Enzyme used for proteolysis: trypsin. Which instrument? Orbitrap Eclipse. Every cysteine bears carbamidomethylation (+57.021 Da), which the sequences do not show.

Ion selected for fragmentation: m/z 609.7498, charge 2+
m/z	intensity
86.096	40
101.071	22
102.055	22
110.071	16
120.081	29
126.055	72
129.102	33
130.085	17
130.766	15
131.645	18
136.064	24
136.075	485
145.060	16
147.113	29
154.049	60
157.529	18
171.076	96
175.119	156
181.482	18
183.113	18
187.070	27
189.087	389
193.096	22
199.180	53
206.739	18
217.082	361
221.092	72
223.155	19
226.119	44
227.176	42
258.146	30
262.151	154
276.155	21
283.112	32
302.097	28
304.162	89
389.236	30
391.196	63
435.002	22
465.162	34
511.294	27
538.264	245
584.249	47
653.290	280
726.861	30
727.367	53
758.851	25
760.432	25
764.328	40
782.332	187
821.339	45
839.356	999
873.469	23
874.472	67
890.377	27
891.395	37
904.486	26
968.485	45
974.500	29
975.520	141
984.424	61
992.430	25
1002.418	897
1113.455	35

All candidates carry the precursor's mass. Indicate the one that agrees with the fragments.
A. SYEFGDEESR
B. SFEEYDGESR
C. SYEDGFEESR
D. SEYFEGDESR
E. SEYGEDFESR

E fits best. The counts of b and y ions that match are 4 for A, 3 for B, 4 for C, 6 for D and 9 for E.

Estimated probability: 0.99
Peak annotations: 102.055: immonium E | 120.081: immonium F | 136.075: immonium Y | 175.119: y1 | 187.070: int GE | 189.087: a2 | 193.096: int YG-CO | 217.082: b2 | 221.092: int YG | 262.151: y2 | 302.097: int GED | 391.196: y3 | 465.162: int YGED | 538.264: y4 | 653.290: y5 | 764.328: y6-H2O | 782.332: y6 | 821.339: y7-H2O | 839.356: y7 | 1002.418: y8 | 1113.455: y9-H2O